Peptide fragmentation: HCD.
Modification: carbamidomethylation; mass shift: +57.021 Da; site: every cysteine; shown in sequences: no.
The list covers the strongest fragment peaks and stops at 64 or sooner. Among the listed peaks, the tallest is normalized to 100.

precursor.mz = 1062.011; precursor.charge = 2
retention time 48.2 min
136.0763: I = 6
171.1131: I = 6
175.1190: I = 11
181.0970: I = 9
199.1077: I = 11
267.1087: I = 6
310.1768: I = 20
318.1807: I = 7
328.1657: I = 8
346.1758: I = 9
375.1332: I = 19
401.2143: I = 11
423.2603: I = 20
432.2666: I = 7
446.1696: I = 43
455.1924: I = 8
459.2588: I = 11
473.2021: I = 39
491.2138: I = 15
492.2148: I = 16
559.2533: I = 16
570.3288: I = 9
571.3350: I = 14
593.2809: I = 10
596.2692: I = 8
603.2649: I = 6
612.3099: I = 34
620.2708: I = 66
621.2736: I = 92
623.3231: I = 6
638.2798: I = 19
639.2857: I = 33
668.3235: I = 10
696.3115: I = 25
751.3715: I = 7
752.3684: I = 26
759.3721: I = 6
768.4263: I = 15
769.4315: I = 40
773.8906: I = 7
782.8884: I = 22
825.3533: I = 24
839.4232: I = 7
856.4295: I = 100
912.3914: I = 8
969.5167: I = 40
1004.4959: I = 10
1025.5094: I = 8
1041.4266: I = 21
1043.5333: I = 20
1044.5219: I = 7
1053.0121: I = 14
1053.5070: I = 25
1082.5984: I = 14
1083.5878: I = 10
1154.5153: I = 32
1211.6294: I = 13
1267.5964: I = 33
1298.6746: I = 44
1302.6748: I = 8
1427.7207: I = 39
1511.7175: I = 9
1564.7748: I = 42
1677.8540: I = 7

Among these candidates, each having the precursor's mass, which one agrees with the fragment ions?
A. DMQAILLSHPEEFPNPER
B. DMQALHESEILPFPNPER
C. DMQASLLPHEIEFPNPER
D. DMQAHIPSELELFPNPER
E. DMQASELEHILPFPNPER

B, namely DMQALHESEILPFPNPER. In terms of matched b and y ions, the counts are 13 for A, 25 for B, 12 for C, 12 for D and 16 for E.

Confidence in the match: 0.99
Peaks accounted for: y_1 at 175.1190; y_3 at 401.2143; y_5 at 612.3099; y_6 at 759.3721; y_7 at 856.4295; y_8 at 969.5167; y_9 at 1082.5984; y_10 at 1211.6294; y_11 at 1298.6746; y_12 at 1427.7207; y_13 at 1564.7748; y_13 2+ at 782.8884; y_14 at 1677.8540; y_14 2+ at 839.4232; y_17 2+ at 1004.4959; b_3 at 375.1332; b_4 at 446.1696; b_5 at 559.2533; b_6 at 696.3115; b_7 at 825.3533; b_8 at 912.3914; b_9 at 1041.4266; b_10 at 1154.5153; b_11 at 1267.5964; b_13 at 1511.7175; y_13-H2O 2+ at 773.8906; prec-H2O 2+ at 1053.0121; prec-NH3 2+ at 1053.5070; int(HE) at 267.1087